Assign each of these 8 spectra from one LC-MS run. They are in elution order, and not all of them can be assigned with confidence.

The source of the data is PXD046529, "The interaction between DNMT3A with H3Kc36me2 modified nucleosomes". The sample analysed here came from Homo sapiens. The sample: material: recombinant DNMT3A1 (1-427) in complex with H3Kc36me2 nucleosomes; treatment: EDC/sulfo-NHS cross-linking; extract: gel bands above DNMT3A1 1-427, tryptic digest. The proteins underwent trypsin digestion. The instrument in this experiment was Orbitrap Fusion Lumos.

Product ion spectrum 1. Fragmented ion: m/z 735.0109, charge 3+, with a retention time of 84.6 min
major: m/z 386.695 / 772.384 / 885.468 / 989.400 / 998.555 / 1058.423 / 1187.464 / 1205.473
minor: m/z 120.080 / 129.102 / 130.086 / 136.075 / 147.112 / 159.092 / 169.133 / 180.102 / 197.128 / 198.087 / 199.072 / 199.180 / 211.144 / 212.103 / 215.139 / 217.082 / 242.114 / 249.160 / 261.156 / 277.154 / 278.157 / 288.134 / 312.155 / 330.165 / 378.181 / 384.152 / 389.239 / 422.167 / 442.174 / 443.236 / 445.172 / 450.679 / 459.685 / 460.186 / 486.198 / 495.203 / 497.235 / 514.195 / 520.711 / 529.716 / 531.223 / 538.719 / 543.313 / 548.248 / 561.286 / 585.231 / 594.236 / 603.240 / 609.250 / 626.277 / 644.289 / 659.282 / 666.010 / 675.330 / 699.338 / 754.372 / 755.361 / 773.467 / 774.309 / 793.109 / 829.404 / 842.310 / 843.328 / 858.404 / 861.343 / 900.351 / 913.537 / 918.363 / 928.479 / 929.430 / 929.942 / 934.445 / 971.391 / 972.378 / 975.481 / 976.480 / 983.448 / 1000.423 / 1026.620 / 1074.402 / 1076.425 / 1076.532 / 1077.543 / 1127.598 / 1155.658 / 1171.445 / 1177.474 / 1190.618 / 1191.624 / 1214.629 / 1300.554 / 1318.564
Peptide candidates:
1. [Carbamidomethyl]-SPSMAQDSGASELLPNGDLEK (55%)
2. SPSM[Carbamidomethyl]AQDSGASELLPNGDLEK (5%)
3. another sequence or form (40%)
The peaks do not settle the modification site.
Peak assignments, taking the likeliest candidate: 129.10 -> y1-H2O, 130.09 -> y1-NH3, 147.11 -> y1, 199.07 -> int(SE-H2O), 211.14 -> int(LP), 212.10 -> int(PN), 217.08 -> int(SE), 242.11 -> b2, 312.16 -> int(SEL-H2O), 330.17 -> int(SEL), 378.18 -> y7-NH3²⁺, 384.15 -> int(PNGD), 386.70 -> y7²⁺, 389.24 -> y3, 442.17 -> b4-H2O, 443.24 -> y8²⁺, 460.19 -> b4, 497.24 -> int(PNGDL), 531.22 -> b5, 561.29 -> y5, 626.28 -> int(PNGDLE), 659.28 -> b6, 675.33 -> y6, 754.37 -> y7-H2O, 755.36 -> y7-NH3, 772.38 -> y7, 774.31 -> b7, 843.33 -> b8-H2O, 861.34 -> b8, 885.47 -> y8, 900.35 -> b9-H2O, 918.36 -> b9, 929.43 -> y18-NH3²⁺, 971.39 -> b10-H2O, 972.38 -> b10-NH3, 989.40 -> b10, 998.56 -> y9, 1058.42 -> b11-H2O, 1076.43 -> b11, 1127.60 -> y10, 1177.47 -> a12, 1187.46 -> b12-H2O, 1205.47 -> b12, 1214.63 -> y11, 1300.55 -> b13-H2O, 1318.56 -> b13

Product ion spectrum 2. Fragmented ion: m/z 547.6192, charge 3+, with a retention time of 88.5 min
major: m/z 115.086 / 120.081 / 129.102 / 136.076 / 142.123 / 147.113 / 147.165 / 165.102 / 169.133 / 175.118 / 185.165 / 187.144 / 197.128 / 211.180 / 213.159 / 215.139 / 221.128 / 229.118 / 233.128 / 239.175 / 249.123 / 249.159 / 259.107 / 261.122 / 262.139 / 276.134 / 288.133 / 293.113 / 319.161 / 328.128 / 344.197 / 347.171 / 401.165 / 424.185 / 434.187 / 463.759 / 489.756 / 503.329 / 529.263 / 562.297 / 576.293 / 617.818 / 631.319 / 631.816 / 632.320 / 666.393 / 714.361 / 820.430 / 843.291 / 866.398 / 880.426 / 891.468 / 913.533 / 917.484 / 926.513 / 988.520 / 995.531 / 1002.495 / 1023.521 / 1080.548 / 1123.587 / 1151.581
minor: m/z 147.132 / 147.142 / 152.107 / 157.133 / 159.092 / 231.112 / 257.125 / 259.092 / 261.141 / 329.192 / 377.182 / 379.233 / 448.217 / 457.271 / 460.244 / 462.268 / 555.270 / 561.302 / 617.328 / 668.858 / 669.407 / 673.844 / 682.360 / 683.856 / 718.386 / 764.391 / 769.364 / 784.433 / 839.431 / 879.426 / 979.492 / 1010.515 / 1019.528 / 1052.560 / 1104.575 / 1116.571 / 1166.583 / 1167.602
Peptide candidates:
1. LTFQAGD[Dehydrated]PYYISKR (90%)
Mods: dehydration on D7
Mass error: -0.0 ppm
Order not shown by the fragments: L1-T2, F3-Q4, P8-Y9, I11-K13
Peak assignments: 120.08 -> imm(F), 136.08 -> imm(Y), 175.12 -> y1, 187.14 -> a2, 197.13 -> b2-H2O, 215.14 -> b2, 257.13 -> int(QAG), 344.20 -> b3-H2O, 347.17 -> int(FQA), 377.18 -> int(TFQ), 424.19 -> int(PYY), 448.22 -> int(TFQA), 463.76 -> y7²⁺, 503.33 -> y4, 561.30 -> b5, 576.29 -> y10²⁺, 631.32 -> y11-H2O²⁺, 631.82 -> y11-NH3²⁺, 632.32 -> y11-NH3²⁺+i, 666.39 -> y5, 926.51 -> y7, 1023.52 -> y8, 1080.55 -> y9, 1151.58 -> y10

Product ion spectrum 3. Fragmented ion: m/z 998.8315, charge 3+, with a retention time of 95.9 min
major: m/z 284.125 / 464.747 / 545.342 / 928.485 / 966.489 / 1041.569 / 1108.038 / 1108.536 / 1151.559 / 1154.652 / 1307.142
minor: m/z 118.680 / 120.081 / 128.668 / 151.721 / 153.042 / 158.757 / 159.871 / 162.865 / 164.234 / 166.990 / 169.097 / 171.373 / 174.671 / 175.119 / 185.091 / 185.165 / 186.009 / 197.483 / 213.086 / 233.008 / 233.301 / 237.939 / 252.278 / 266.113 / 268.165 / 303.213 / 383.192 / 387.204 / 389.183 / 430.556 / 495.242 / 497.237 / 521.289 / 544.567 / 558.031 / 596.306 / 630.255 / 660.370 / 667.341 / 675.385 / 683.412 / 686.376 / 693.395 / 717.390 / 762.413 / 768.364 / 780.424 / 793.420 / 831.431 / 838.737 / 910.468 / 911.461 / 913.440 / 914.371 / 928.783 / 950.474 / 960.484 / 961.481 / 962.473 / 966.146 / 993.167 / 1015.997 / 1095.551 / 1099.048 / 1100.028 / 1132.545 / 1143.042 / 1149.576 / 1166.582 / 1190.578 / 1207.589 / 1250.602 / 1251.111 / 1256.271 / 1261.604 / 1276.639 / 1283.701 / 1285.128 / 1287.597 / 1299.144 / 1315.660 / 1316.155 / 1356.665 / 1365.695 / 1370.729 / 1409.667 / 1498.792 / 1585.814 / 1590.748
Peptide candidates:
1. DPAVIS[Dehydrated]KSPSMAQDSGASELLPNGDLEKR (85%)
2. another sequence or form (15%)
Mods: dehydration on S6
Mass error: -1.2 ppm
Order not shown by the fragments: D1-P2, I5-K7, P9-S10, Q13-D14, G16-A17, L26-E27
Peak assignments: 169.10 -> int(PA), 175.12 -> y1, 185.09 -> a2, 213.09 -> b2, 266.11 -> b3-H2O, 268.17 -> int(PAV), 284.13 -> b3, 303.21 -> y2, 383.19 -> b4, 464.75 -> y8²⁺, 497.24 -> int(PNGDL), 521.29 -> y9²⁺, 545.34 -> y4, 630.26 -> int(PSMAQD), 660.37 -> y5, 675.39 -> b7-H2O, 693.40 -> b7, 717.39 -> y6, 762.41 -> b8-H2O, 768.36 -> b16-H2O²⁺, 780.42 -> b8, 793.42 -> y15²⁺, 831.43 -> y7, 910.47 -> y8-H2O, 911.46 -> y8-NH3, 928.49 -> y8, 950.47 -> y18²⁺, 993.17 -> p-NH3³⁺, 1016.00 -> y19²⁺, 1041.57 -> y9, 1095.55 -> b11, 1108.04 -> y21²⁺, 1108.54 -> y21²⁺+i, 1143.04 -> y22-NH3²⁺, 1151.56 -> y22²⁺, 1154.65 -> y10, 1166.58 -> b12, 1276.64 -> b13-H2O, 1283.70 -> y11, 1370.73 -> y12, 1409.67 -> b14, 1498.79 -> y14, 1585.81 -> y15

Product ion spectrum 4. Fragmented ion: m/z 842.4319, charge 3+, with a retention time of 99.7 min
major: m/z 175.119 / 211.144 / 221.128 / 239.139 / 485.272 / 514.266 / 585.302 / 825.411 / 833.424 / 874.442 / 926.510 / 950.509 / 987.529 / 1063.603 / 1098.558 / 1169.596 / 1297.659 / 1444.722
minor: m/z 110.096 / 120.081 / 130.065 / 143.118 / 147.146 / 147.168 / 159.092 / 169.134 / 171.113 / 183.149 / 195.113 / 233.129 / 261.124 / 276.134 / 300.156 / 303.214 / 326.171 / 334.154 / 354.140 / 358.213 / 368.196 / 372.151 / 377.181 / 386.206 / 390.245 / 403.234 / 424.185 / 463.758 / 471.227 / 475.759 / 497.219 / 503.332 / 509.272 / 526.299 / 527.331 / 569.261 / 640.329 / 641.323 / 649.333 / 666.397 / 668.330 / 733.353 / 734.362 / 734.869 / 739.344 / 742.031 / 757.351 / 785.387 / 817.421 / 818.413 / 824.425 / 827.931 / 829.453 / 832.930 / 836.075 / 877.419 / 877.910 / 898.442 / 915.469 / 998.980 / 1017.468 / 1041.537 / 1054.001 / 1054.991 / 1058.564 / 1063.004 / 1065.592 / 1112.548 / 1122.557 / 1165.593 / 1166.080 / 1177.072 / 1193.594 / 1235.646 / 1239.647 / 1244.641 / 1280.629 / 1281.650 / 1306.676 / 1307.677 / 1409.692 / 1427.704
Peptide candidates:
1. AVEVQNK[Acetyl]PMIEWALGGFQPSGPK (30%)
2. another sequence or form (70%)
Peak assignments: 120.08 -> imm(F), 143.12 -> a2, 159.09 -> imm(W), 171.11 -> b2, 300.16 -> b3, 485.27 -> y5, 509.27 -> b5-H2O, 641.32 -> b6, 734.36 -> b12²⁺, 734.87 -> b12²⁺+i, 817.42 -> y8, 874.44 -> y9, 987.53 -> y10, 1041.54 -> y11-NH3, 1058.56 -> y11, 1244.64 -> y12, 1281.65 -> b11

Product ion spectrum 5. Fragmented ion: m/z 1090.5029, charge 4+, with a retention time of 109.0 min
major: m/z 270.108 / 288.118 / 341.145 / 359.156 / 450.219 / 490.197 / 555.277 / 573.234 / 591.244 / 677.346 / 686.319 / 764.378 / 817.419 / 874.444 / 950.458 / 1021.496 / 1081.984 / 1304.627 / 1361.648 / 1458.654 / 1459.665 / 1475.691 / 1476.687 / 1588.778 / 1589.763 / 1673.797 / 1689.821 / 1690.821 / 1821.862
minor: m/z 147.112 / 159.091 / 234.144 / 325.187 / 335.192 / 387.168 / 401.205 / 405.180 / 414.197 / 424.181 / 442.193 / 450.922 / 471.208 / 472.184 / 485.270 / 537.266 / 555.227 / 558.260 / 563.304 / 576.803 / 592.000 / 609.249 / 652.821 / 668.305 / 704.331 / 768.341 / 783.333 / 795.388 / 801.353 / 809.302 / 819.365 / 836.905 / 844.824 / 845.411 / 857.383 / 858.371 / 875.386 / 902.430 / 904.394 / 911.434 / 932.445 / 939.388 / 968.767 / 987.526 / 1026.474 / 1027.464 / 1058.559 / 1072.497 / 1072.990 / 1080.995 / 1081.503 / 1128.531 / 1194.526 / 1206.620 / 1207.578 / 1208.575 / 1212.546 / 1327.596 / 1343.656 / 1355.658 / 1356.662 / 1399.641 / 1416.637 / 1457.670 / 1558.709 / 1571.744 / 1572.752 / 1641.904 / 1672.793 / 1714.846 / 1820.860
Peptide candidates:
1. NK[Acetyl]HM[Oxidation]NADTDYSIAEAAFNKGETAMTINGPWAWSNIDTSK as its M+1 isotope (65%)
2. NKHM[Oxidation]NADTDYSIAEAAFNK[Acetyl]GETAMTINGPWAWSNIDTSK as its M+1 isotope (15%)
3. [Acetyl]-NKHM[Oxidation]NADTDYSIAEAAFNKGETAMTINGPWAWSNIDTSK as its M+1 isotope (10%)
4. another sequence or form (10%)
The peaks do not settle the modification site.
Peak assignments, taking the likeliest candidate: 147.11 -> y1, 159.09 -> imm(W), 234.14 -> y2, 270.11 -> int(ADT-H2O), 288.12 -> int(ADT), 335.19 -> y3, 359.16 -> int(GETA), 401.21 -> int(SIAE), 405.18 -> int(TAMT), 450.22 -> y4, 563.30 -> y5, 652.82 -> y11²⁺, 677.35 -> y6, 764.38 -> y7, 836.91 -> y15-NH3²⁺, 845.41 -> y15²⁺, 902.43 -> y16-NH3²⁺, 932.45 -> y8-H2O, 950.46 -> y8, 1021.50 -> y9, 1081.00 -> y20-H2O²⁺, 1081.50 -> y20-H2O²⁺+i, 1081.98 -> b19-NH3²⁺, 1207.58 -> y10, 1208.58 -> y10+i, 1304.63 -> y11, 1355.66 -> y25²⁺, 1361.65 -> y12, 1457.67 -> y13-H2O, 1458.65 -> y13-NH3, 1459.67 -> y13-NH3+i, 1475.69 -> y13, 1476.69 -> y13+i, 1571.74 -> y14-NH3, 1572.75 -> y14-NH3+i, 1588.78 -> y14, 1672.79 -> y15-NH3, 1673.80 -> y15-NH3+i, 1689.82 -> y15, 1690.82 -> y15+i, 1820.86 -> y16, 1821.86 -> y16+i

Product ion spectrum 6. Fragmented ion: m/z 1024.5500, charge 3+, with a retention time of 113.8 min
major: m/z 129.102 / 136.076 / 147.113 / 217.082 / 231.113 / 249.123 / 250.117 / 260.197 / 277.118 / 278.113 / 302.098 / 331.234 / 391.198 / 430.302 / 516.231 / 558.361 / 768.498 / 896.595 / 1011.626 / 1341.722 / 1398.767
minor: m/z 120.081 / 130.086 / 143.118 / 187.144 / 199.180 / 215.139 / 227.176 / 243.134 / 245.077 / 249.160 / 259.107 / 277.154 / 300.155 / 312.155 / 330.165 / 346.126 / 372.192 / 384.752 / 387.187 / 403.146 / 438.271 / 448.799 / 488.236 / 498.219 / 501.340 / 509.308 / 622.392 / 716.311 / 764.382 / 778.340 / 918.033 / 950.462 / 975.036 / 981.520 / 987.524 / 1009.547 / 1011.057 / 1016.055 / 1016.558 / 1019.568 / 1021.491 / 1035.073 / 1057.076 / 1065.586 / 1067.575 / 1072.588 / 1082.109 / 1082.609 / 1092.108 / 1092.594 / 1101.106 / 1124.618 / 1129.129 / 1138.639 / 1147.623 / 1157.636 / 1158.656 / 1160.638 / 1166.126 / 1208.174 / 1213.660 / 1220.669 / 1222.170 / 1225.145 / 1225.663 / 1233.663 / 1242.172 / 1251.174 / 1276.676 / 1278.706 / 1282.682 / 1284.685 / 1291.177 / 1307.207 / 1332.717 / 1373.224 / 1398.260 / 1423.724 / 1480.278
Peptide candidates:
1. EFLENYLLTDEGLE[Dehydrated]AVNKDKPLGAVALK (30%)
2. EFLENYLLTDE[Dehydrated]GLEAVNKDKPLGAVALK (30%)
3. EFLENYLLTD[Dehydrated]EGLEAVNKDKPLGAVALK (25%)
4. another sequence or form (15%)
The peaks do not settle the modification site.
Peak assignments, taking the likeliest candidate: 120.08 -> imm(F), 129.10 -> y1-H2O, 130.09 -> y1-NH3, 136.08 -> imm(Y), 147.11 -> y1, 187.14 -> int(LT-CO), 199.18 -> int(LL-CO), 215.14 -> int(LT), 217.08 -> int(TD), 227.18 -> int(LL), 243.13 -> int(LE), 245.08 -> int(DE), 249.12 -> a2, 249.16 -> int(YL-CO), 250.12 -> int(NY-CO), 259.11 -> b2-H2O, 260.20 -> y2, 277.12 -> b2, 277.15 -> int(YL), 278.11 -> int(NY), 300.16 -> int(EGL), 302.10 -> int(DEG), 312.16 -> int(LTD-H2O), 330.17 -> int(LTD), 331.23 -> y3, 346.13 -> int(TDE), 372.19 -> b3-H2O, 384.75 -> y8²⁺, 391.20 -> int(NYL), 403.15 -> int(TDEG), 430.30 -> y4, 438.27 -> int(PLGAV), 448.80 -> y9²⁺, 501.34 -> y5, 509.31 -> int(PLGAVA), 558.36 -> y6, 768.50 -> y8, 778.34 -> b6-H2O, 896.60 -> y9, 975.04 -> y19²⁺, 1011.63 -> y10, 1016.56 -> y20-H2O²⁺, 1082.11 -> y21²⁺, 1082.61 -> y21²⁺+i, 1138.64 -> y22²⁺, 1332.72 -> y25-H2O²⁺, 1341.72 -> y25²⁺, 1398.26 -> y26²⁺, 1398.77 -> y26²⁺+i

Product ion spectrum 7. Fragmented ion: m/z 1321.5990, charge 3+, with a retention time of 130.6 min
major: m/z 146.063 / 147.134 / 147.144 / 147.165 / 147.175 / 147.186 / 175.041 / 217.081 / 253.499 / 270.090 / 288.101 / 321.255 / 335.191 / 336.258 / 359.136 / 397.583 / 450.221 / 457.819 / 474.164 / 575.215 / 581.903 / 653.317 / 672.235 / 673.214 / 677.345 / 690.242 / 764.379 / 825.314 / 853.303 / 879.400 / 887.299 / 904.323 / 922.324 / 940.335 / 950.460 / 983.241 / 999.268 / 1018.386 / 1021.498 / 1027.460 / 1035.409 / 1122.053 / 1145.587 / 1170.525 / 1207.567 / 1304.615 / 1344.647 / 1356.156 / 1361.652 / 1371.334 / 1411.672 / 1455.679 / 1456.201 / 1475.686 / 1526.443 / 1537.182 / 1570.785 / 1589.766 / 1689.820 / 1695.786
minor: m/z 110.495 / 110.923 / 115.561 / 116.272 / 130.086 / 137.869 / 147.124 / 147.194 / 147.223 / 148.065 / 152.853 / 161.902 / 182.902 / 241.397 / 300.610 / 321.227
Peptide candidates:
1. [Acetyl]-MNADTDYSIAEAAFNKGETAMTINGPWAWSNIDTSK (99%)
Mods: acetylation on the N-terminus
Mass error: -0.6 ppm
Order not shown by the fragments: M1-N2, A10-M21, T22-I23, N31-I32, T34-K36
Peak assignments: 130.09 -> y1-NH3, 146.06 -> a1, 217.08 -> int(DT), 270.09 -> b2-H2O, 288.10 -> b2, 335.19 -> y3, 359.14 -> b3, 450.22 -> y4, 474.16 -> b4, 575.22 -> b5, 672.24 -> b6-H2O, 673.21 -> b6-NH3, 677.35 -> y6, 690.24 -> b6, 764.38 -> y7, 825.31 -> a7, 853.30 -> b7, 922.32 -> b8-H2O, 940.34 -> b8, 950.46 -> y8, 1021.50 -> y9, 1027.46 -> b19-H2O²⁺, 1035.41 -> b9-H2O, 1207.57 -> y10, 1304.62 -> y11, 1344.65 -> y12-NH3, 1361.65 -> y12, 1411.67 -> y26-NH3²⁺, 1455.68 -> y27²⁺, 1475.69 -> y13, 1570.79 -> y14-H2O, 1689.82 -> y15

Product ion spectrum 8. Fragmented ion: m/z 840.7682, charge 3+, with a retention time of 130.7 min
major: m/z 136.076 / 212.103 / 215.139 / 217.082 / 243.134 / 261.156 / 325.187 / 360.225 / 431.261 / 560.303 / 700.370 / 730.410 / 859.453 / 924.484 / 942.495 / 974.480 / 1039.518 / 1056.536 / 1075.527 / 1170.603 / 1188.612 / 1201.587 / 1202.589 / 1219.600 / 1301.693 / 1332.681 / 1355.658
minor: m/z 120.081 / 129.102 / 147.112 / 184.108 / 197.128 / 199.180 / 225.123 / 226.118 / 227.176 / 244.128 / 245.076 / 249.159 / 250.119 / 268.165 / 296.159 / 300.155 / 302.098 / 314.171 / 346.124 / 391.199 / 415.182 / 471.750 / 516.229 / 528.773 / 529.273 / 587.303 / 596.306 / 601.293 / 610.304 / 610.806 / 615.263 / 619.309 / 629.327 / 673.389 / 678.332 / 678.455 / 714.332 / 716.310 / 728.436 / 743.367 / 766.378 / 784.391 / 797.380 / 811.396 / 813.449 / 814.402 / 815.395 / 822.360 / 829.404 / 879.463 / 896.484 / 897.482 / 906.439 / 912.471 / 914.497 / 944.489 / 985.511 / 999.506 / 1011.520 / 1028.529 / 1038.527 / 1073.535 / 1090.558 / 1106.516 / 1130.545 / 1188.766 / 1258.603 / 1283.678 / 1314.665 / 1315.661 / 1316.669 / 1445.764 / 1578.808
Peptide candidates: not identified